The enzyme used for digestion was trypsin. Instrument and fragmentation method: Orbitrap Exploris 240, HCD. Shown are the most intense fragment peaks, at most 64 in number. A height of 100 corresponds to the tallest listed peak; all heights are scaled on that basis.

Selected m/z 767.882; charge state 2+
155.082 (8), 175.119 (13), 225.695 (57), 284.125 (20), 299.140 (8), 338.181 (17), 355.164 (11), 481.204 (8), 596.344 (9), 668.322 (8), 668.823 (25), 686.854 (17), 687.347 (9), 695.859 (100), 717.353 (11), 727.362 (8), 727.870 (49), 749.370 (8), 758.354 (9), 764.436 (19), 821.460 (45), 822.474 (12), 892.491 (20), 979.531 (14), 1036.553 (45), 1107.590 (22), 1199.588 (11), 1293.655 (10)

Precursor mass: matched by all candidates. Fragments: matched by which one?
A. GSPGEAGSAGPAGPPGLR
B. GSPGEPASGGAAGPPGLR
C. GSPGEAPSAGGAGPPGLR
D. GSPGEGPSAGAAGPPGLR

Choose A, GSPGEAGSAGPAGPPGLR. b and y ions with a match: 11 for A, 6 for B, 7 for C and 6 for D.

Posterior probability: 99%
Ion assignments:
| m/z | ion |
|---|---|
| 155.082 | internal-PG |
| 175.119 | y1+ |
| 284.125 | internal-PGE |
| 299.140 | b4+ |
| 355.164 | internal-PGEA |
| 481.204 | b6-H2O+ |
| 596.344 | y6+ |
| 686.854 | y16-H2O++ |
| 687.347 | y16-NH3++ |
| 695.859 | y16++ |
| 764.436 | y8+ |
| 821.460 | y9+ |
| 892.491 | y10+ |
| 979.531 | y11+ |
| 1036.553 | y12+ |
| 1107.590 | y13+ |
| 1293.655 | y15+ |